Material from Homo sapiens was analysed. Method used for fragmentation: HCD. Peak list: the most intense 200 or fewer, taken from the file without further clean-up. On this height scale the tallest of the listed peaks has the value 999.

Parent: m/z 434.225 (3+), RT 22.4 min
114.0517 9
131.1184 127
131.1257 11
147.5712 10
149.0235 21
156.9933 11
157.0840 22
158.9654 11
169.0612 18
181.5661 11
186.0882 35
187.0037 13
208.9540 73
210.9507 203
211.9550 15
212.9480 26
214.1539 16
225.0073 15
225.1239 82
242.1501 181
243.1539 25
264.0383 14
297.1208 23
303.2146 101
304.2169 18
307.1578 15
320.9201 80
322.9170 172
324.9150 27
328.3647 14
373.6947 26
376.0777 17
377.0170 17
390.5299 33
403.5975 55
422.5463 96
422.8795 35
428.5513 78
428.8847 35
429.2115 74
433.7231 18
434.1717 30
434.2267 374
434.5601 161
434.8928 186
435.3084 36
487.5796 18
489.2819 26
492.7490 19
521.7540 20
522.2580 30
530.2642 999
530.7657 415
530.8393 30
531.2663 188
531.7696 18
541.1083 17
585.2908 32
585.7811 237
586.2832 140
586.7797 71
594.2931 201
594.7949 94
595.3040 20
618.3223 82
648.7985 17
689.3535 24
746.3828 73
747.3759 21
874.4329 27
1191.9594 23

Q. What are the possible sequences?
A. LQGQQGAEADKR
Estimated confidence: 0.99

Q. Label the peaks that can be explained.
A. 186.09 internal-QG, 214.15 a2, 225.12 b2-NH3, 242.15 b2, 243.15 b2+i, 303.21 y2, 304.22 y2+i, 373.69 y7²⁺, 428.55 parent-NH3³⁺, 428.88 parent-NH3³⁺+i, 429.21 y8-NH3²⁺, 434.23 parent³⁺, 434.56 parent³⁺+i, 434.89 parent³⁺+2i, 489.28 y4, 492.75 y9-H2O²⁺, 521.75 y10-NH3²⁺, 530.26 y10²⁺, 530.77 y10²⁺+i, 531.27 y10²⁺+2i, 531.77 y10²⁺+3i, 585.29 y11-H2O²⁺, 585.78 y11-NH3²⁺, 586.28 y11-NH3²⁺+i, 586.78 y11-NH3²⁺+2i, 594.29 y11²⁺, 594.79 y11²⁺+i, 618.32 y5, 689.35 y6, 746.38 y7, 874.43 y8

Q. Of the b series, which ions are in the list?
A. b2.

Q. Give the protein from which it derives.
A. Rho GTPase-activating protein 44 (ARHGAP44, Q17R89), residues 54 to 65.

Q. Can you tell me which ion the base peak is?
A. m/z 530.2642 is identified as y10²⁺, representing the last 10 residues (GQQGAEADKR), charge 2+.

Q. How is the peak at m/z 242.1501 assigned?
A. The ion b2 accounts for m/z 242.1501: the first 2 residues (LQ), charge 1+.